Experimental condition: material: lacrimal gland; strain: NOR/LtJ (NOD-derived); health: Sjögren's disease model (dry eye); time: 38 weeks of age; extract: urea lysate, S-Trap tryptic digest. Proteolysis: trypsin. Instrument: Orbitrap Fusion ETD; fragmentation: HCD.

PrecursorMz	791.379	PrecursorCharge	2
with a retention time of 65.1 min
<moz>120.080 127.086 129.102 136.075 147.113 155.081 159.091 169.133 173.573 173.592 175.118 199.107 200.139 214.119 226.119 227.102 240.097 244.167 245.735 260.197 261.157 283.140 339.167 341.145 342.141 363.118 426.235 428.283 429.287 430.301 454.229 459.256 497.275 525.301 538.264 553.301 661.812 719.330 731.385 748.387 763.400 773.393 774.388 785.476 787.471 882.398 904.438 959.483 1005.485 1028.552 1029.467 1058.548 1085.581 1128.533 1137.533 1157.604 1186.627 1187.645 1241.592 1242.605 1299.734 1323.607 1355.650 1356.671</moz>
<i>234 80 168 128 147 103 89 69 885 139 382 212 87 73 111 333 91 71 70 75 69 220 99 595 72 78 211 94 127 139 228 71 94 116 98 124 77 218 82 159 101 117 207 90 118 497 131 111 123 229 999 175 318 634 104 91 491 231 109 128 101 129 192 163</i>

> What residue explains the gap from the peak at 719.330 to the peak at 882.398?
A difference of 163.068 is observed; it matches tyrosine (Y), residue mass 163.063.

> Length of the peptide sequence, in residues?
13 residues in total.

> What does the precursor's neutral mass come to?
In daltons, 1580.743, from (m/z − 1.00728) × 2.

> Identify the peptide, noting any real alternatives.
PENLVFYSENVDR
Estimated confidence: secure

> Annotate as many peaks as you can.
120.080 -> Imm-F; 136.075 -> Imm-Y; 175.118 -> y1; 199.107 -> a2; 214.119 -> int(NV); 227.102 -> b2; 341.145 -> b3; 426.235 -> a4; 454.229 -> b4; 525.301 -> a5; 553.301 -> b5; 719.330 -> y6; 882.398 -> y7; 1029.467 -> y8; 1128.533 -> y9; 1241.592 -> y10; 1242.605 -> y10 isotope; 1355.650 -> y11